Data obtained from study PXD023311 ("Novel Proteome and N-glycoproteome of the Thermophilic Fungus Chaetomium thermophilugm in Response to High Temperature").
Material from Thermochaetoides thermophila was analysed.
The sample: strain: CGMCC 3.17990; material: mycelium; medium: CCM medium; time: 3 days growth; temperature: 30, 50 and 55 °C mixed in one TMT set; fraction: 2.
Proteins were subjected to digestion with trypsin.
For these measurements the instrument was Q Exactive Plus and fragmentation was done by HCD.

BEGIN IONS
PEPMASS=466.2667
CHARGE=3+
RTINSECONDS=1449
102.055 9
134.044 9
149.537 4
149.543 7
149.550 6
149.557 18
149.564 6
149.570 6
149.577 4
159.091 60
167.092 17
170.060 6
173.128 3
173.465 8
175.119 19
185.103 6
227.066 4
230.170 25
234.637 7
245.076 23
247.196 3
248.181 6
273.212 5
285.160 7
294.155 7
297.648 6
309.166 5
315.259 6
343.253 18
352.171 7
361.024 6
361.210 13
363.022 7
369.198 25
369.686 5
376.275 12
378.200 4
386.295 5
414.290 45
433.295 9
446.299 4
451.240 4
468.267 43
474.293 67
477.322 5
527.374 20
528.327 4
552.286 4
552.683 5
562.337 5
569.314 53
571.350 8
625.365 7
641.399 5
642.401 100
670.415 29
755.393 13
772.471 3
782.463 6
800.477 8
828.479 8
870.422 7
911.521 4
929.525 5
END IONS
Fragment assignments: y1 (175.12); y2 (369.20); y2++ (185.10); y3 (468.27); y3++ (234.64); y4 (569.31); y4++ (285.16); y5 (755.39); y5++ (378.20); y6 (870.42); b1 (343.25); b2 (414.29); b3 (527.37); b4 (642.40); b5 (828.48); b6 (929.53); y2-NH3 (352.17); y3-NH3 (451.24); y4-NH3 (552.29); y5-NH3++ (369.69); b6-H2O (911.52); a1 (315.26); a2 (386.30); internal VH[Carbamidomethyl] (294.16); immonium W (159.09); whole tag (230.17)
Likeliest peptide: [TMT6plex]-LALDWTVH[Carbamidomethyl]R
How sure: probable, 90%
Mods: a TMT 6/10/11-plex tag on the N-terminus and carbamidomethylation on H8
Share of listed intensity explained: 59%
Species: Chaetomium thermophilum
Neutral mass: 1395.778 Da
Order taken from the database: none